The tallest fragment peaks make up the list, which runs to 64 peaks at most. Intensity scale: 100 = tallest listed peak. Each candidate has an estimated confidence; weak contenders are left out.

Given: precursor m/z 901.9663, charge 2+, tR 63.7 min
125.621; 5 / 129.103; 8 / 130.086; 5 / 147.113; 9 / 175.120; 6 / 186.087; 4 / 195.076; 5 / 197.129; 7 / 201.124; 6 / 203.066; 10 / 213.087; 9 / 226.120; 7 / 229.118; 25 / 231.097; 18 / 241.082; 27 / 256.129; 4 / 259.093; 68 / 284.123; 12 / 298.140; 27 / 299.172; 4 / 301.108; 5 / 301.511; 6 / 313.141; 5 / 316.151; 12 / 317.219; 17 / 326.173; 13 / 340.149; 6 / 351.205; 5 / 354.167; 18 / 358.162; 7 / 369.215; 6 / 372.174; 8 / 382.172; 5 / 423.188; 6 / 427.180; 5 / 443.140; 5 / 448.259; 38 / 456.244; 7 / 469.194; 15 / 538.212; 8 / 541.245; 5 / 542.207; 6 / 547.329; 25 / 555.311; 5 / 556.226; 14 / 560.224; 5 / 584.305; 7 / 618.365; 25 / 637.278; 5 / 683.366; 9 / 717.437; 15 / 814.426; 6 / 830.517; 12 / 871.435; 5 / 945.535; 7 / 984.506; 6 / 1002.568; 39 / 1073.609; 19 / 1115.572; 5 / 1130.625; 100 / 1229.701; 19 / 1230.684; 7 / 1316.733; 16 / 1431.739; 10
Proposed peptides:
* EEIDSVGAGDIVAVMGLK, 99%
PTMs: none; Protein: Elongation factor G (fusA, A0ABY6IAE1); Taxon: Streptomyces peucetius; Precursor neutral mass: 1801.918 Da; Residues whose order the peaks leave open: G16-L17
Fragment ions: {"129.10": "y1-H2O", "130.09": "y1-NH3", "147.11": "y1", "186.09": "internal GAG", "201.12": "internal ID-CO", "203.07": "internal DS", "229.12": "internal ID", "231.10": "a2", "241.08": "b2-H2O", "259.09": "b2", "298.14": "internal IDS-H2O", "316.15": "internal IDS", "317.22": "y3", "340.15": "internal EID-H2O", "354.17": "b3-H2O", "358.16": "internal EID", "372.17": "b3", "448.26": "y4", "469.19": "b4-H2O", "547.33": "y5", "556.23": "b5-H2O", "618.37": "y6", "717.44": "y7", "830.52": "y8", "945.54": "y9", "1002.57": "y10", "1073.61": "y11", "1130.63": "y12", "1229.70": "y13", "1316.73": "y14", "1431.74": "y15"}

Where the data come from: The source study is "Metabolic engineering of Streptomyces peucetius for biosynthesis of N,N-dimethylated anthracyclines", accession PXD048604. Material from Streptomyces peucetius subsp. caesius was analysed. Protease for the digest: trypsin. The instrument in this experiment was Q Exactive HF; ions were fragmented by HCD.